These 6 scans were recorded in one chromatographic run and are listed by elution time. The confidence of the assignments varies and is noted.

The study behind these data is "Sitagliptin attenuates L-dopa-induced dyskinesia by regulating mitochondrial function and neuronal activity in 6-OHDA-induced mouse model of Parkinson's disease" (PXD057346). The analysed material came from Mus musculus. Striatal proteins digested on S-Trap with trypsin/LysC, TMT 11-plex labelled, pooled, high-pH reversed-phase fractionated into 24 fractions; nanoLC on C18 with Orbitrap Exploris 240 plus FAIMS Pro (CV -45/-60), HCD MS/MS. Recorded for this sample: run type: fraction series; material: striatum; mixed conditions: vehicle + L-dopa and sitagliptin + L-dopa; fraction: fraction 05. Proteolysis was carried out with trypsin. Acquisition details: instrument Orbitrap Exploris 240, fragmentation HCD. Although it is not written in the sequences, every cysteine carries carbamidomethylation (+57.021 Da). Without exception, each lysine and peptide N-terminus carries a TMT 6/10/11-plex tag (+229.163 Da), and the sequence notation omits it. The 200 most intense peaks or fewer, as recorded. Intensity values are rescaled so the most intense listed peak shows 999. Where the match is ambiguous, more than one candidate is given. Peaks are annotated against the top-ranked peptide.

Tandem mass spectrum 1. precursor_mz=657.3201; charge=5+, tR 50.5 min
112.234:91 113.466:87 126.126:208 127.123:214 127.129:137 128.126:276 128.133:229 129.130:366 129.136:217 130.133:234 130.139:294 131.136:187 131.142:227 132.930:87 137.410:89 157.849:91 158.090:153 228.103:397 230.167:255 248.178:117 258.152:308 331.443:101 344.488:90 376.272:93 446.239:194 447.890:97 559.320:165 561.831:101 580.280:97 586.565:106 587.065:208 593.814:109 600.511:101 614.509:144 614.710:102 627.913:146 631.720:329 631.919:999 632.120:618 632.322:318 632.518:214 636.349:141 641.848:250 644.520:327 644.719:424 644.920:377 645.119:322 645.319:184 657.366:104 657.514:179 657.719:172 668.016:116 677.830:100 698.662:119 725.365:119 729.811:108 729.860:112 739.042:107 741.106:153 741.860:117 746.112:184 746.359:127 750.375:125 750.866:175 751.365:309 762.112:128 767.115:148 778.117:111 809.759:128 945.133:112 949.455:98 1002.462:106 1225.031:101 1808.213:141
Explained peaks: no ion series assigned
Call: none found

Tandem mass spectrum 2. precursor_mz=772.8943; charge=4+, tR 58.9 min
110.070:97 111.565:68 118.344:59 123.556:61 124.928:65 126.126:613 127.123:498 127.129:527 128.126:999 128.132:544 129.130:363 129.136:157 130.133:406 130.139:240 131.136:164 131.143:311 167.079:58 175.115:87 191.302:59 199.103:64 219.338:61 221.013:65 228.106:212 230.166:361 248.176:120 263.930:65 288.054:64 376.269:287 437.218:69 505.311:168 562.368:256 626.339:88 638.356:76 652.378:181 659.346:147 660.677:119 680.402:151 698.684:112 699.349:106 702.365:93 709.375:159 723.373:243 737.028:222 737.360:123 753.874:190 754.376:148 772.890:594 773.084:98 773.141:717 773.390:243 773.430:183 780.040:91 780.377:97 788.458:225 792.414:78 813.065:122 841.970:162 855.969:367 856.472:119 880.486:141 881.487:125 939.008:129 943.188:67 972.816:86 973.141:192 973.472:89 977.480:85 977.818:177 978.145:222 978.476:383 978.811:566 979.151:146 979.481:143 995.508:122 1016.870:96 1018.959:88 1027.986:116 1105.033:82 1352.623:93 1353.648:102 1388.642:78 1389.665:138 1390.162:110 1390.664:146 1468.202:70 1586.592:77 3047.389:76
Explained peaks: no ion series assigned
Call: not identified

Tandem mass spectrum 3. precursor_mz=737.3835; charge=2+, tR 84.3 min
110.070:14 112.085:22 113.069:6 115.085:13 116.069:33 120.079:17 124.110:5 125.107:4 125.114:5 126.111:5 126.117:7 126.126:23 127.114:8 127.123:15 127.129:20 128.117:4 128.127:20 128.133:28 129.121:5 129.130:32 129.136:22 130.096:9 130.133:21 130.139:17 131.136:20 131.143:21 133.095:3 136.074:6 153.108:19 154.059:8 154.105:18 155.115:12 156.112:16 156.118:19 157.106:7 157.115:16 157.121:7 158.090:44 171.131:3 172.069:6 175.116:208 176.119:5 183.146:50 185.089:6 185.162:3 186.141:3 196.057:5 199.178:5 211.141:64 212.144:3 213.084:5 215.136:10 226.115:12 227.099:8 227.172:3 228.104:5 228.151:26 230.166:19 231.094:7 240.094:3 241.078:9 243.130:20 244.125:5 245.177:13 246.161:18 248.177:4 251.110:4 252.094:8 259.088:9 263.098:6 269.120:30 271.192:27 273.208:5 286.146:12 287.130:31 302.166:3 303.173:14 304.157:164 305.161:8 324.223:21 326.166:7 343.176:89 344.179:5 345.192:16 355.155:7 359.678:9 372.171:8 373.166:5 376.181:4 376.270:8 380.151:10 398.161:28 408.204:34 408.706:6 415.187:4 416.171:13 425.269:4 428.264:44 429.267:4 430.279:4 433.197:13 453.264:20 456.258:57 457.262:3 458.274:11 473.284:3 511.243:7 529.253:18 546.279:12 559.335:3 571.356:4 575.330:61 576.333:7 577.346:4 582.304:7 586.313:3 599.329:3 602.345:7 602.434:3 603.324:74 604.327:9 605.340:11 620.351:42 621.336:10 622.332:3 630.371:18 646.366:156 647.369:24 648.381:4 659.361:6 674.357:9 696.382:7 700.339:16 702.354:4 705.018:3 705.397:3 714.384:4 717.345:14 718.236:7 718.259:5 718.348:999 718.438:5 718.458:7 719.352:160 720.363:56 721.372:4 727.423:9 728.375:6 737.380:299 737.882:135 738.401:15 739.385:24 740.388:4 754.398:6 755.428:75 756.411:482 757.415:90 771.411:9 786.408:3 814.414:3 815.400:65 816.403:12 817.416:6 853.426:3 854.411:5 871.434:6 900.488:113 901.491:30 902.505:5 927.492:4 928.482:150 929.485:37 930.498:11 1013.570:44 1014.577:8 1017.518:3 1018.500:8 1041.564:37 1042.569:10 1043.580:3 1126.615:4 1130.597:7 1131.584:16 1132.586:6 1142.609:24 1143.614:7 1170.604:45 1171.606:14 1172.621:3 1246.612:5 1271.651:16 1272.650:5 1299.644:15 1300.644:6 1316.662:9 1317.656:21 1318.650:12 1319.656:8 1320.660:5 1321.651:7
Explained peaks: 175.116 y1, 304.157 y2, 433.197 y3, 546.279 y4, 928.482 b7, 1041.564 b8, 1170.604 b9, 1299.644 b10, 157.106 y1-H2O, 158.090 y1-NH3, 286.146 y2-H2O, 287.130 y2-NH3, 415.187 y3-H2O, 416.171 y3-NH3, 529.253 y4-NH3, 273.208 a1, 900.488 a7, 1013.570 a8, 1142.609 a9, 1271.651 a10, 728.375 p-H2O^2+, 737.380 p^2+, 112.085 Imm-R-NH3, 230.166 cleaved tag, 126.117 reporter ion, 126.126 reporter ion, 127.123 reporter ion, 127.129 reporter ion, 128.127 reporter ion, 128.133 reporter ion, 129.130 reporter ion, 129.136 reporter ion, 130.133 reporter ion, 130.139 reporter ion, 131.136 reporter ion, 131.143 reporter ion, 176.119 y1 13C, 305.161 y2 13C, 737.882 p^2+ 13C, 901.491 a7 13C, 929.485 b7 13C, 1014.577 a8 13C, 1042.569 b8 13C, 1043.580 b8 13C2, 1143.614 a9 13C, 1171.606 b9 13C, 1272.650 a10 13C, 1300.644 b10 13C
Call: APIDTSNIEER
Probability correct: 0.50
Close rivals: anything else (prob. 0.50)

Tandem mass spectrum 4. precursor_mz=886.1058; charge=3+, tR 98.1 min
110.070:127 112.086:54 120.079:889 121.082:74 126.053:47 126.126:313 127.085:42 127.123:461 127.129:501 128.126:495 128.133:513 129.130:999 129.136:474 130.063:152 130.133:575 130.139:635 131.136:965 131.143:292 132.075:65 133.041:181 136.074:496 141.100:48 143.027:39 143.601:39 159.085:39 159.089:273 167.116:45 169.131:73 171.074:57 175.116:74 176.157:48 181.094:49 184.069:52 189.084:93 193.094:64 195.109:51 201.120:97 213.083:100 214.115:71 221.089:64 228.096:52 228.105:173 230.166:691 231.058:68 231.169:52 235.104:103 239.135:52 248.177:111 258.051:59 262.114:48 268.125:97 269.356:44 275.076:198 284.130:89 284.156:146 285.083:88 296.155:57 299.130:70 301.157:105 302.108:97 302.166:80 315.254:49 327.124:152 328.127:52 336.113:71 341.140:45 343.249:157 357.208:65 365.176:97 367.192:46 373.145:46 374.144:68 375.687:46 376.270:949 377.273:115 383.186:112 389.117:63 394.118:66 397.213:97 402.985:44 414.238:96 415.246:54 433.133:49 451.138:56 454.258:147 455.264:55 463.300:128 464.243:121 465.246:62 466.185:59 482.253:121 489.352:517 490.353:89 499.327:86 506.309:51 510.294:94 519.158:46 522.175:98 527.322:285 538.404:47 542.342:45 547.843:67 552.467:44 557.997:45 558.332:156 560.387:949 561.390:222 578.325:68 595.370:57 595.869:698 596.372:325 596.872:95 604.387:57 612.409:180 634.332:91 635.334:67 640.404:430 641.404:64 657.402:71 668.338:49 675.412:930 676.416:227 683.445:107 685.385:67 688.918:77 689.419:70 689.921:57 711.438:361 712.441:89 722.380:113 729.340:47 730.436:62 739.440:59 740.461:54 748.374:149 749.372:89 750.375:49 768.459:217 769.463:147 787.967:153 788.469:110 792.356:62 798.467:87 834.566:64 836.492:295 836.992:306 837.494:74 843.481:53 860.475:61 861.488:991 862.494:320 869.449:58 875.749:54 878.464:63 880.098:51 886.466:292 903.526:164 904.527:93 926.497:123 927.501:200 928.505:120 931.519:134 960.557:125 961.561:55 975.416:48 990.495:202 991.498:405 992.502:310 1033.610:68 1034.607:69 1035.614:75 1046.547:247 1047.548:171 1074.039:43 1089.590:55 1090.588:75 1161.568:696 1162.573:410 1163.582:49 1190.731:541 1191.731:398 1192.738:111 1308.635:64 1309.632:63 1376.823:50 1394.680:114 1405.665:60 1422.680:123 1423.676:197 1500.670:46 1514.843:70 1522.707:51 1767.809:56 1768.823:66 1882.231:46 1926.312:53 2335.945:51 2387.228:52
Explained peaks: no ion series assigned
Call: no confident match

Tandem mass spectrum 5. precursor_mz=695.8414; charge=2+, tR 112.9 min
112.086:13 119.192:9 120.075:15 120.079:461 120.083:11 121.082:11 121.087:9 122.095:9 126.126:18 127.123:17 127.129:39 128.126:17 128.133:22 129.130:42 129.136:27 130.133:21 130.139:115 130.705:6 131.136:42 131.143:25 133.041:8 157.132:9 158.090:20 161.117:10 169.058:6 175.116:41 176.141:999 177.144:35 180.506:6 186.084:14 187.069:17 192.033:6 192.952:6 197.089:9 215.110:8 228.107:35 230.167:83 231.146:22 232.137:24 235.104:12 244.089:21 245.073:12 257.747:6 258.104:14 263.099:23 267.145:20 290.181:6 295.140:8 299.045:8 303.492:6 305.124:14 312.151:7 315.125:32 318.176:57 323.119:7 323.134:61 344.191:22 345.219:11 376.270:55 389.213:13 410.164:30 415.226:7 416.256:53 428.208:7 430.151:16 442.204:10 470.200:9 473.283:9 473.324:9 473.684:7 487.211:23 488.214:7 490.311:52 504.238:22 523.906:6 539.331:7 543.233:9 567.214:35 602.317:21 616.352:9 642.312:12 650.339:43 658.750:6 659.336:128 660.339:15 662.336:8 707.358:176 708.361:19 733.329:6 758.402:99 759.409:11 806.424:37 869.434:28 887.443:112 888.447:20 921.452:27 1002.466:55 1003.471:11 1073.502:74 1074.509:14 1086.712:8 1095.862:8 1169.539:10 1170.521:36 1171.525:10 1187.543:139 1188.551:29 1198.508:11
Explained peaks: no ion series assigned
Call: none found

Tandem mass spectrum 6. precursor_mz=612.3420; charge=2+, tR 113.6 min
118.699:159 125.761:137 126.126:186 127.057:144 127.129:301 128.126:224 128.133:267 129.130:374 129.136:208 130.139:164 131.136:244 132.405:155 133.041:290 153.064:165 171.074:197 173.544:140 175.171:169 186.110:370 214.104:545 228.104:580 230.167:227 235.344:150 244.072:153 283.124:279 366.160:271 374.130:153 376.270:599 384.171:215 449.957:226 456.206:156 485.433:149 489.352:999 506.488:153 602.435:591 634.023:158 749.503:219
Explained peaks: no ion series assigned
Call: unassigned